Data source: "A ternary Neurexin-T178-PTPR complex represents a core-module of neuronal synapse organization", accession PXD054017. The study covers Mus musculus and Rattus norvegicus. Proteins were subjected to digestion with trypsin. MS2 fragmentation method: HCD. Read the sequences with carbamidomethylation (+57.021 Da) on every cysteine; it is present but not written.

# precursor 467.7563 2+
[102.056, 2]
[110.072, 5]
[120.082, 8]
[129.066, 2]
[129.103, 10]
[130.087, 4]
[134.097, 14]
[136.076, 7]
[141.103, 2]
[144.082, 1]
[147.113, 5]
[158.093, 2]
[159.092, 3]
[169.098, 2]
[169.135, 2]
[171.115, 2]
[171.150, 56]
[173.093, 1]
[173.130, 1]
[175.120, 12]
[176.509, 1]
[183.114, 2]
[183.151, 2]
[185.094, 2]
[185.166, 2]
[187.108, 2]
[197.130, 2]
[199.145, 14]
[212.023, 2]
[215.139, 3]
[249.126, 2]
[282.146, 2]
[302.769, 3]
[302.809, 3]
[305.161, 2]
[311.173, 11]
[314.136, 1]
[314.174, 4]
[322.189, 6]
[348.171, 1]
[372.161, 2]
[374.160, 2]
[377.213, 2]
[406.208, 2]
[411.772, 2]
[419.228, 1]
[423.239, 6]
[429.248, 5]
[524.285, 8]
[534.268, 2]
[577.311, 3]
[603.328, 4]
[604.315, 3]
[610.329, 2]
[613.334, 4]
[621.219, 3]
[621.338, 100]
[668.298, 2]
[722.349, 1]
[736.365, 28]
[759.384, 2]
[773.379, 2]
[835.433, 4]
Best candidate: VVDPTTFR (near certain, 99%)
Elemental formula: C42H67N11O13
Precursor error: +6.5 ppm
Share of listed intensity explained: 69%
Bonds covered: 7 of 7
From protein: Reticulon-4 receptor (Rtn4r, Q99M75)
Residues: 120-127
Organism: Rattus norvegicus
Measured neutral mass: 933.498 Da
Stretches of unproven order: none
Assignments: [(621.338, "y5"), (171.150, "a2"), (736.365, "y6"), (199.145, "b2"), (175.120, "y1"), (311.173, "y5^2"), (524.285, "y4"), (120.082, "F immonium"), (423.239, "y3"), (322.189, "y2"), (835.433, "y7"), (603.328, "y5-H2O"), (314.174, "b3"), (604.315, "y5-NH3"), (305.161, "y2-NH3"), (406.208, "y3-NH3"), (158.093, "y1-NH3"), (249.126, "internal-TF"), (314.136, "internal-DPT")]